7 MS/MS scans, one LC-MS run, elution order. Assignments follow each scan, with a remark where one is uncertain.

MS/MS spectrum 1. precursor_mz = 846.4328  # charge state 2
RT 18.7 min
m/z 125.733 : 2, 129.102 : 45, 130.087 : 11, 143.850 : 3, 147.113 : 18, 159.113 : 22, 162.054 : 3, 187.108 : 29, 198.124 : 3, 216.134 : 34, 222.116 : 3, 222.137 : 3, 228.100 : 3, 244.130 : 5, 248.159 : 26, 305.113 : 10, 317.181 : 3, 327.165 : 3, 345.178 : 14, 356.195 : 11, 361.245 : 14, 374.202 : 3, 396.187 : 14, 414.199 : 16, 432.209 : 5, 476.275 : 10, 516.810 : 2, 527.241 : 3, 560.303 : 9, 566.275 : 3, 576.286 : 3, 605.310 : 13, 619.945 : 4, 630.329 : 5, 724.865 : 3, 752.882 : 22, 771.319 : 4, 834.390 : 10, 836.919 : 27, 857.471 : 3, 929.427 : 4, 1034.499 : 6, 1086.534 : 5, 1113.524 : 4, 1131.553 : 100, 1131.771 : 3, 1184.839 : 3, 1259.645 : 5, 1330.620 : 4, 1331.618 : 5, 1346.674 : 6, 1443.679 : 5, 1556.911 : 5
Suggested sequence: SVGTSKPTVNDEDLTK selected as M+1
Estimated probability: 0.99
Matched intensity: 84% | From protein: vesicle-fusing ATPase (PSYICH_LOCUS7546, A0A9P0CSH2) | Neutral mass: 1690.851 Da (M+1 peak) | Order taken from the database: S1-V2, T8-V9, N10-D11
Assignments:
1131.55 → y10
129.10 → y1-H2O
216.13 → a3
187.11 → b2
836.92 → prec-H2O++
248.16 → y2
159.11 → a2
752.88 → y14++
147.11 → y1
414.20 → b5-H2O
345.18 → b4
361.25 → y3
605.31 → y5
130.09 → y1-NH3
834.39 → y7
476.28 → y4
560.30 → b6
1346.67 → y12
1034.50 → y9
244.13 → b3
432.21 → b5
630.33 → y11++
1259.65 → y11
1086.53 → b11
1443.68 → b14
1331.62 → b13 13C
1113.52 → y10-H2O
1330.62 → b13
857.47 → b9
566.28 → y10++
374.20 → GTSK internal
327.17 → b4-H2O
317.18 → a4

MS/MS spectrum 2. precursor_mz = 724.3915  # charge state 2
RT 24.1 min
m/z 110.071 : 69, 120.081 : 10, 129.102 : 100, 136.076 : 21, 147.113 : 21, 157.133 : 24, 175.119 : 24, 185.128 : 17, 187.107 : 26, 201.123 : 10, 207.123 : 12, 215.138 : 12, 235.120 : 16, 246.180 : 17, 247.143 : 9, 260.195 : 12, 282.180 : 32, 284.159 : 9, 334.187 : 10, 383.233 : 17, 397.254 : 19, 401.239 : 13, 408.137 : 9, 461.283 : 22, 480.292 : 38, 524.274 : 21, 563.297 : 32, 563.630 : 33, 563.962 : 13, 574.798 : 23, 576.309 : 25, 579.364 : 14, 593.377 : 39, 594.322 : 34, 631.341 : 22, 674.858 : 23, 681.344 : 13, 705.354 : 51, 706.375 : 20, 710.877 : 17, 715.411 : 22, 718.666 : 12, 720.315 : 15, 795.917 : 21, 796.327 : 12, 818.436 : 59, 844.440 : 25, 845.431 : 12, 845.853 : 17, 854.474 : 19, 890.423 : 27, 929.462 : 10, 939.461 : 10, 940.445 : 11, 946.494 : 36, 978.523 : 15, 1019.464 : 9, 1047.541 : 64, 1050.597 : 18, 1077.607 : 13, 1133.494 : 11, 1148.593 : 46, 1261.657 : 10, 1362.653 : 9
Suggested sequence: VSLTTQLEDTK[Carbamidomethyl]R
Estimated probability: 0.70
Neutral mass: 1446.768 Da
Assignments:
1047.54 → y8
818.44 → y6
705.35 → y5
1148.59 → y9
946.49 → y7
282.18 → b3-H2O
187.11 → b2
576.31 → y4
175.12 → y1
574.80 → y9++
674.86 → y11++
461.28 → y3
631.34 → y10++
524.27 → y8++
401.24 → b4
929.46 → y7-NH3

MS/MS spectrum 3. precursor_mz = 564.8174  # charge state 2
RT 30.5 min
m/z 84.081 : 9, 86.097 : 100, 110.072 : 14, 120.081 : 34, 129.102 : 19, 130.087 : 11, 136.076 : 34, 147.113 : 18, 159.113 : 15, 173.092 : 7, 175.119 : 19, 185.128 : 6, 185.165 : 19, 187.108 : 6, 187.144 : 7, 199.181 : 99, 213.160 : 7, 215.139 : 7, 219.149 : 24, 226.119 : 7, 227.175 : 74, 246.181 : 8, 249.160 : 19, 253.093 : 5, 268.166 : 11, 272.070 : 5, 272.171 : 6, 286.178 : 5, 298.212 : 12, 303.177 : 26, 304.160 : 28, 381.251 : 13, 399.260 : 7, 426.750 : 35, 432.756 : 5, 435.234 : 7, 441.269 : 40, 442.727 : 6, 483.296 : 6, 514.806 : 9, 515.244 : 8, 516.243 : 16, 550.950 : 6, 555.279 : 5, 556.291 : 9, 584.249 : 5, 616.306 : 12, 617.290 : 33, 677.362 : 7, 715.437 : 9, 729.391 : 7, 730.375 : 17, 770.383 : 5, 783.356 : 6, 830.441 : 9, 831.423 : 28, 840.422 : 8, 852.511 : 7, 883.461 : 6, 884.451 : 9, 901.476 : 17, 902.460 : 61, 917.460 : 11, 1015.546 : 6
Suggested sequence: ILATITPDQ[Deamidated]R
Estimated probability: 0.95
Mass error: +1.4 ppm | Matched intensity: 52% | From protein: Uncharacterized protein (PSYICH_LOCUS665, A0A9P0CKB1) | Neutral mass: 1127.620 Da | Order taken from the database: P7-D8
Assignments:
86.10 → Imm-L/I
199.18 → a2
227.18 → b2
902.46 → y8
617.29 → y5
304.16 → y2
831.42 → y7
175.12 → y1
730.38 → y6
516.24 → y4
381.25 → b4-H2O
298.21 → b3
268.17 → LAT-H2O internal
884.45 → y8-H2O
399.26 → b4
173.09 → AT internal
215.14 → TI internal
187.14 → TI-CO internal
1015.55 → y9
442.73 → y8-H2O++
185.13 → LA internal
286.18 → LAT internal

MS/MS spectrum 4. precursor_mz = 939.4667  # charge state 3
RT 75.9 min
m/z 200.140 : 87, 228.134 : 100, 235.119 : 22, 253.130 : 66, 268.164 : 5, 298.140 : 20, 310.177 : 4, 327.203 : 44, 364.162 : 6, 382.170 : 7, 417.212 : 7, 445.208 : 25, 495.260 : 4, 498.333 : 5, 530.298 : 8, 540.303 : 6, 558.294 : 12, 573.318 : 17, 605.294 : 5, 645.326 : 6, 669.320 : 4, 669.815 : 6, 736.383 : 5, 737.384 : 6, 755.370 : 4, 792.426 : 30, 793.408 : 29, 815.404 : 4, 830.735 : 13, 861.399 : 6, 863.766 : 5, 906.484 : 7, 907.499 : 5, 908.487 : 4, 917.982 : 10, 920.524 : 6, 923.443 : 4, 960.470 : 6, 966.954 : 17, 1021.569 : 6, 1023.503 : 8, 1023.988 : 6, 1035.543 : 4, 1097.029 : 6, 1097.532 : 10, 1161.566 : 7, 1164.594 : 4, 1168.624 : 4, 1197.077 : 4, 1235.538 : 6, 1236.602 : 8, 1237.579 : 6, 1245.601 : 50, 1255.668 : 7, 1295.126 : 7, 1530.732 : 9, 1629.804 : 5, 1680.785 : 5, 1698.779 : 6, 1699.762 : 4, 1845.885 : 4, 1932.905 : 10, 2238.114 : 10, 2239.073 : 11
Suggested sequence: NIVPAEFISSEVC[Carbamidomethyl]DSFTKPSLLEPH
Estimated probability: 0.99
Mass error: +1.6 ppm | Matched intensity: 76% | From protein: 2-aminoethanethiol dioxygenase (PSYICH_LOCUS7308, A0A9P0GE01) | Neutral mass: 2815.378 Da | Order taken from the database: N1-I2, A5-E6, S10-E11, C13-D14, P19-L21, P24-H25
Assignments:
228.13 → b2
200.14 → a2
253.13 → y2
1245.60 → y22++
327.20 → b3
792.43 → y7
445.21 → PAEF internal
235.12 → y2-H2O
298.14 → PAE internal
966.95 → y17++
830.74 → y22+++
558.29 → PAEFI internal
1932.91 → y17
1097.53 → y19++ 13C
1530.73 → y13
1023.50 → y18++
1236.60 → y22-H2O++
382.17 → y3
1161.57 → b21++
1255.67 → y11
1295.13 → y23++
540.30 → PSLLE internal
1097.03 → y19++
1021.57 → y9
920.52 → y8
364.16 → y3-H2O
645.33 → PAEFIS internal
1629.80 → y14
268.16 → VPA internal
923.44 → y16++
815.40 → y14++
310.18 → b3-NH3
1197.08 → y21++
1168.62 → y10
1845.89 → y16
495.26 → y4

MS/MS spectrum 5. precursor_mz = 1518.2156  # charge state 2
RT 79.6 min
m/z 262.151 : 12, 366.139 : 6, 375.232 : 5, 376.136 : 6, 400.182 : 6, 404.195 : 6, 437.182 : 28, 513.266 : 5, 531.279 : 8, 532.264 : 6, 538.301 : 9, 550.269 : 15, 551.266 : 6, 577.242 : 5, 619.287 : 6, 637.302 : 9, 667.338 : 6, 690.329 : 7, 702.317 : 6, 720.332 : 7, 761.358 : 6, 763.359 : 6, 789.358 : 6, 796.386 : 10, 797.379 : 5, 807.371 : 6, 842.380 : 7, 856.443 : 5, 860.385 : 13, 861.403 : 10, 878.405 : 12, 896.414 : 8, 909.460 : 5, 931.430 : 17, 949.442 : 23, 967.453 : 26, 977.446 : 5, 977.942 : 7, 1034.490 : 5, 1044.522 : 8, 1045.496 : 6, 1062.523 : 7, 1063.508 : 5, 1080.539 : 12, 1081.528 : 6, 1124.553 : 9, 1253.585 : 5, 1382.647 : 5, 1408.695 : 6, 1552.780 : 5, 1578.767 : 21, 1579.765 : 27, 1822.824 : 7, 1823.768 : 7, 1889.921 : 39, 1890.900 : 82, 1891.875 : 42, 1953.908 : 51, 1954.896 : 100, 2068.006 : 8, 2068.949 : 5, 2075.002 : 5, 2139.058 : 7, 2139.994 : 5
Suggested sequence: SYWLSTSAAIPMM[Oxidation]PVEESQIEEYISR selected as M+2
Estimated probability: 0.55
Next best: SYWLSTSAAIPM[Oxidation]MPVEESQIEEYISR selected as M+2 - 0.40
The site of the modification is ambiguous.
From protein: Collagen IV NC1 domain-containing protein (PSYICH_LOCUS8565, A0A9P0D0J9) | Neutral mass: 3034.417 Da (M+2 peak)
Assignments (first sequence):
1954.90 → y16 13C
1953.91 → y16
1891.88 → b17-H2O
437.18 → b3
1579.77 → y13 13C
967.45 → b9
949.44 → b9-H2O
1578.77 → y13
550.27 → b4
1080.54 → b10
262.15 → y2
878.41 → b8-H2O
796.39 → y6
637.30 → b5
538.30 → y4
1124.55 → y9
896.41 → b8
720.33 → b6-H2O
1062.52 → b10-H2O
977.94 → y16++ 13C
619.29 → b5-H2O
532.26 → b4-H2O
667.34 → y5
807.37 → b7-H2O
376.14 → PMM[Oxidation] internal
977.45 → y16++
1253.59 → y10
375.23 → y3
1382.65 → y11
909.46 → y7

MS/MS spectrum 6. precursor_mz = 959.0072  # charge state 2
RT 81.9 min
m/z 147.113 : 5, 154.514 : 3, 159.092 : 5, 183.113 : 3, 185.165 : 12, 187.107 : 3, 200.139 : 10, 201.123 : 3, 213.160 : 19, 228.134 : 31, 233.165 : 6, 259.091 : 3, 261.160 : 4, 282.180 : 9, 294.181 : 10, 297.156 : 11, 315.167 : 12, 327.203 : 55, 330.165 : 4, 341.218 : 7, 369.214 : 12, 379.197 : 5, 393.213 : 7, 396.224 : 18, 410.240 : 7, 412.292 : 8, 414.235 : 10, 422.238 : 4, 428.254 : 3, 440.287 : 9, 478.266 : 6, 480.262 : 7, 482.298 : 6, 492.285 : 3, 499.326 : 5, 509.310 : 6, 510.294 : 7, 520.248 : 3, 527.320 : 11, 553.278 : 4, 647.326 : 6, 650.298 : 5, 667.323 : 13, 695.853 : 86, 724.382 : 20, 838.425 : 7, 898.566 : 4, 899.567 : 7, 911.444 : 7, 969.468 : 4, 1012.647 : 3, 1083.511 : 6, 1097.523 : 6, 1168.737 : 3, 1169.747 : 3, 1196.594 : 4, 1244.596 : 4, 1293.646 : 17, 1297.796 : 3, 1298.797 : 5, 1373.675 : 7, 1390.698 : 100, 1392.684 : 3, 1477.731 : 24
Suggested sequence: VLNLSPPLNMNPFWFK
Estimated probability: 0.99
Mass error: -1.1 ppm | Matched intensity: 77% | From protein: Hydroxysteroid dehydrogenase-like protein 2 (PSYICH_LOCUS8619, A0A9P0GF12) | Neutral mass: 1916.000 Da | Order taken from the database: V1-L2, P12-F13
Assignments:
1390.70 → y11
695.85 → y11++
327.20 → b3
228.13 → LN internal
1477.73 → y12
724.38 → y5
213.16 → b2
1293.65 → y10
667.32 → PPLNMN internal
315.17 → NLS internal
185.17 → a2
527.32 → b5
297.16 → NLS-H2O internal
294.18 → y2
200.14 → LN-CO internal
440.29 → b4
412.29 → a4
510.29 → b5-NH3
341.22 → LNL internal
480.26 → y3
838.43 → y6
1373.68 → y11-NH3
647.33 → y10++
1083.51 → y8
509.31 → b5-H2O
147.11 → y1
159.09 → Imm-W
499.33 → a5
969.47 → y7
553.28 → PPLNM internal
1196.59 → y9
422.24 → PPLN internal
201.12 → LS internal
428.25 → LNLS internal
183.11 → LS-H2O internal

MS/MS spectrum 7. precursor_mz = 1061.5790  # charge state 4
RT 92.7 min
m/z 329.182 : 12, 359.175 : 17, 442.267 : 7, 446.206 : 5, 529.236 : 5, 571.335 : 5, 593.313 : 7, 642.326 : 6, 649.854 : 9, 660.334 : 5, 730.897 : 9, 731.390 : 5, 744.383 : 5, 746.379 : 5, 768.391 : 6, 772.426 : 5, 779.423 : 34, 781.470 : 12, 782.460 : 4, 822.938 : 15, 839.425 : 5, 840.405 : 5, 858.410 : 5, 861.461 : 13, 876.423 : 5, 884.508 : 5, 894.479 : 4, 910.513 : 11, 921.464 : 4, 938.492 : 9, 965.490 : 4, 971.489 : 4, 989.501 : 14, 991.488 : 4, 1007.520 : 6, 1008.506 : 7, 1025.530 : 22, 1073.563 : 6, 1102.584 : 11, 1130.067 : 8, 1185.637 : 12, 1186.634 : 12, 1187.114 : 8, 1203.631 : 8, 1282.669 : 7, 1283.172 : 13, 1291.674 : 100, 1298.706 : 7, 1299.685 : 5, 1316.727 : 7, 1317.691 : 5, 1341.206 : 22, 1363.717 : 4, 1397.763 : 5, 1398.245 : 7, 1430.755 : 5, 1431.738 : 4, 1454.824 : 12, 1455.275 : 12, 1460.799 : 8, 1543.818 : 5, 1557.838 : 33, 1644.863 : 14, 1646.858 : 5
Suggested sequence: NLMSTLSELITLNIVP[Oxidation]IINTNDAVSPPPQIDEPIGGRPGK selected as M+3
Estimated probability: 0.90
Matched intensity: 54% | From protein: Uncharacterized protein (PSYICH_LOCUS665, A0A9P0CKB1) | Neutral mass: 4242.287 Da (M+3 peak) | Order taken from the database: N1-M3, T5-L6, S7-E8, P16-I17, N19-N21, D22-V24, P28-I30, P33-I34, G35-K40
Assignments:
779.42 → y15++
1557.84 → y15
1025.53 → y10
359.18 → b3
822.94 → y16++
1644.86 → y16
989.50 → b9
781.47 → y8
329.18 → TLN internal
1186.63 → y23++
1185.64 → b11-H2O
1102.58 → b10
910.51 → y9
730.90 → y14++
1460.80 → y14
1203.63 → b11
1130.07 → y22++
1316.73 → b12
1008.51 → y10-NH3
1298.71 → b12-H2O
442.27 → ITLN internal
642.33 → b6-H2O
1007.52 → y10-H2O
571.34 → y6
876.42 → b8
529.24 → b5-H2O
446.21 → b4
660.33 → b6
1430.76 → b13
1299.69 → y25++
1543.82 → b14
858.41 → b8-H2O
1363.72 → y13
971.49 → b9-H2O
965.49 → y19++

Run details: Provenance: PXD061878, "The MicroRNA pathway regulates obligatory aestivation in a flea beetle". The sample is from Psylliodes chrysocephalus. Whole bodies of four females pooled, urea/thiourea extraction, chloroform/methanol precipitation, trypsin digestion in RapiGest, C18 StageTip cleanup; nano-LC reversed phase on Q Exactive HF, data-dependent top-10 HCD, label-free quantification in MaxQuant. Proteins were digested with trypsin. Precursor fragmentation: HCD.